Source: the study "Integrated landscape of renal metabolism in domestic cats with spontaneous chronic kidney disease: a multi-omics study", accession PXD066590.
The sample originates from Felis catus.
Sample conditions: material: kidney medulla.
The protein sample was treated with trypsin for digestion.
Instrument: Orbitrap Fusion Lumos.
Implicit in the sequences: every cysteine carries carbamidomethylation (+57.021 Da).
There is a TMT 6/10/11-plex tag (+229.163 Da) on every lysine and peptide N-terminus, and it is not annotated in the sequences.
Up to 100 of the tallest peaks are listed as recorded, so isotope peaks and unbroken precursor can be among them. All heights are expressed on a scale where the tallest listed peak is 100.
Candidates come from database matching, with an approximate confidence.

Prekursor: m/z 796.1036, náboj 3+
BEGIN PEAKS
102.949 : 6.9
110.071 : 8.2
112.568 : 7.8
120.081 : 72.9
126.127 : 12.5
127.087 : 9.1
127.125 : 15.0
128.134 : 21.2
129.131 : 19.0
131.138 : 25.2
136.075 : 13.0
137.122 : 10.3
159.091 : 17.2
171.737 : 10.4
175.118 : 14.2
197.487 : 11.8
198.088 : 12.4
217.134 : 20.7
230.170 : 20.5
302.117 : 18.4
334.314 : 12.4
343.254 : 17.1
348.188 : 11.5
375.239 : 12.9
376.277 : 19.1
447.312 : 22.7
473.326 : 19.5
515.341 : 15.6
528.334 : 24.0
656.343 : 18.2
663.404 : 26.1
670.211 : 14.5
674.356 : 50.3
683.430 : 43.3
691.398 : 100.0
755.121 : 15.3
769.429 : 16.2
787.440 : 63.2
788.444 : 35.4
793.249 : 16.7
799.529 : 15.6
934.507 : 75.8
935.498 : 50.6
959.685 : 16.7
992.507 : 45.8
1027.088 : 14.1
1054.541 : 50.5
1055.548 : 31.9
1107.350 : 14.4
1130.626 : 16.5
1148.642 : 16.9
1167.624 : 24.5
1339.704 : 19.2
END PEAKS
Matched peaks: 175.118 y1 | 1054.541 y8 | 1167.624 y9 | 1339.704 y11 | 674.356 b4 | 787.440 b5 | 934.507 b6 | 1148.642 b8 | 656.343 b4-H2O | 769.429 b5-H2O | 1130.626 b8-H2O | 110.071 imm. H | 120.081 imm. F | 159.091 imm. W | 230.170 whole tag | 126.127 reporter ion | 127.125 reporter ion | 128.134 reporter ion | 129.131 reporter ion | 131.138 reporter ion | 788.444 b5 M+1 | 1055.548 y8 M+1
Suggested sequence: EEVSLFLTAIENSWIHLR
Match probability: 0.90
Theoretical neutral mass: 2385.2895 Da
Precursor error: -0.2 ppm
Share of listed intensity explained: 50%
Bond coverage: 8 of 17
Neutral mass: 2385.289 Da
Residues the ladder does not order: E1-S4, E11-L17